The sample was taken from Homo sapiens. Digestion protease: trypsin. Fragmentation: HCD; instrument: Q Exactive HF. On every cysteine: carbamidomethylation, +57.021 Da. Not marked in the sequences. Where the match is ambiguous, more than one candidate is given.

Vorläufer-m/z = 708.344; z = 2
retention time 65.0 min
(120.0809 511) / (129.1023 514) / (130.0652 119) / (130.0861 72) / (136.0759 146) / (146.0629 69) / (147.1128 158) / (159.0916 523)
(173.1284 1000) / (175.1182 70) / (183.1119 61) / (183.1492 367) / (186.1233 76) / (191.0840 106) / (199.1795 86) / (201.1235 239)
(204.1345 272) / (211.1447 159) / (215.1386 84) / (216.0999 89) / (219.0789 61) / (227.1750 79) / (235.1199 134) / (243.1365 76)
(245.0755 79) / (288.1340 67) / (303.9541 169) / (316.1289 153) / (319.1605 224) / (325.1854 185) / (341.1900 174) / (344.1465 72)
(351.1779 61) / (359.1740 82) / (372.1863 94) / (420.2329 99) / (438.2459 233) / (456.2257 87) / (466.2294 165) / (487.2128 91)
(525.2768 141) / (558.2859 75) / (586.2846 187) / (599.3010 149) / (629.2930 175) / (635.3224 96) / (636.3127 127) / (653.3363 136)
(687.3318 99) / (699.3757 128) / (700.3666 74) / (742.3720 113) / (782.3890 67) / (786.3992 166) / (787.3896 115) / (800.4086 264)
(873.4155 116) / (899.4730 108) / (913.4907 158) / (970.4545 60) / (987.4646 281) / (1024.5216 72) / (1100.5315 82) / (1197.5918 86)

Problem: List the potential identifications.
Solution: MSPINMLYFN(+0.98)GK (0.99)

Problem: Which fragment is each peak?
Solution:
120.0809  imm F
129.1023  y1-H2O
130.0861  y1-NH3
136.0759  imm Y
147.1128  y1
186.1233  y2-H2O
191.0840  a2
204.1345  y2
219.0789  b2
288.1340  a3
316.1289  b3
319.1605  y3
325.1854  internal PIN
359.1740  internal INM
456.2257  internal PINM
466.2294  y4
599.3010  y10++
629.2930  y5
742.3720  y6
787.3896  b7
873.4155  y7
987.4646  y8
1100.5315  y9
1197.5918  y10